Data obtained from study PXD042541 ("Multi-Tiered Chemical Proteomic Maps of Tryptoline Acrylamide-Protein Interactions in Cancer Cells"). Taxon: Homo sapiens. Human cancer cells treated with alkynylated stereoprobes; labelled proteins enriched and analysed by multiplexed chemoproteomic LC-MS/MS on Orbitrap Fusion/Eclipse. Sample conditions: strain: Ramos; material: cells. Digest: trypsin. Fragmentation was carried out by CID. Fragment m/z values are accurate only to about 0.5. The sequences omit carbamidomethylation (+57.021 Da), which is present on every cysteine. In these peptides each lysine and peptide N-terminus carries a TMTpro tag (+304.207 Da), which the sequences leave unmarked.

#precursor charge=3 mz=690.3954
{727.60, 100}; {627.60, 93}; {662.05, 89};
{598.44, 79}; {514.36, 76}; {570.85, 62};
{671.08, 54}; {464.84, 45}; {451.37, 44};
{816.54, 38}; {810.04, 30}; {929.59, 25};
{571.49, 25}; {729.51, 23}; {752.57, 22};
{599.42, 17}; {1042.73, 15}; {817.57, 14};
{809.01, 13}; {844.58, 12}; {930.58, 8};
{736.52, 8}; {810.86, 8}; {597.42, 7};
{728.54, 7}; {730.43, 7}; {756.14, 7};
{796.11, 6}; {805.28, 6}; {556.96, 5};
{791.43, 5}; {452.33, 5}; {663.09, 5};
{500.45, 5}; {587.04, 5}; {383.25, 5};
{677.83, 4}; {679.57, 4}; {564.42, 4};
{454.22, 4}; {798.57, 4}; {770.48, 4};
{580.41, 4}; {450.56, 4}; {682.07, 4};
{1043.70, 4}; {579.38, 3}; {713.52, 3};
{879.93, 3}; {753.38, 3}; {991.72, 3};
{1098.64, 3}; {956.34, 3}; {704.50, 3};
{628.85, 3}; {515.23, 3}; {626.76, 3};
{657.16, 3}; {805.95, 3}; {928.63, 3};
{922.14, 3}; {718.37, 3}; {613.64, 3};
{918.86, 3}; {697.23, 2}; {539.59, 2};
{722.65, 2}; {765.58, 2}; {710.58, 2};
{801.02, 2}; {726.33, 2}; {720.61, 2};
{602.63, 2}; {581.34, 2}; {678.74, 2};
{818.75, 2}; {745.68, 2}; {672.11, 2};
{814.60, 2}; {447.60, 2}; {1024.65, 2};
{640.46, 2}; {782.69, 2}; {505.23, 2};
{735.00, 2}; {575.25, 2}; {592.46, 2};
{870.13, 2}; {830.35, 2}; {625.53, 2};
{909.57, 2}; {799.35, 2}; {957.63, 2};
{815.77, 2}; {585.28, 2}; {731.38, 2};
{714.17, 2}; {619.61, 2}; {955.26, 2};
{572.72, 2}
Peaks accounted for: 451.37 = y(1) | 452.33 = y(1) 13C | 464.84 = b(5) 2+ | 514.36 = b(6) 2+ | 570.85 = b(7) 2+ | 571.49 = y(7) 2+ | 580.41 = y(2)-H2O | 598.44 = y(2) | 599.42 = y(2) 13C | 627.60 = b(8) 2+ | 662.05 = b(9)-H2O 2+ | 671.08 = b(9) 2+ | 727.60 = b(10)-H2O 2+ | 729.51 = y(3) | 730.43 = y(3) 13C | 791.43 = b(4) | 810.04 = b(11) 2+ | 816.54 = y(4) | 817.57 = y(4) 13C | 929.59 = y(5) | 930.58 = y(5) 13C | 1042.73 = y(6) | 1043.70 = y(6) 13C
Putative peptide: VEEEHVILSMFK
How sure: confident
Molecular formula: C82[13C]14H155N17[15N]4O26S
Calculated monoisotopic mass: 2068.1524 Da
Precursor error: +5.8 ppm
Protein: Iron-responsive element-binding protein 2 (IREB2, P48200)
Position in protein: 674-685
Precursor neutral mass: 2068.164 Da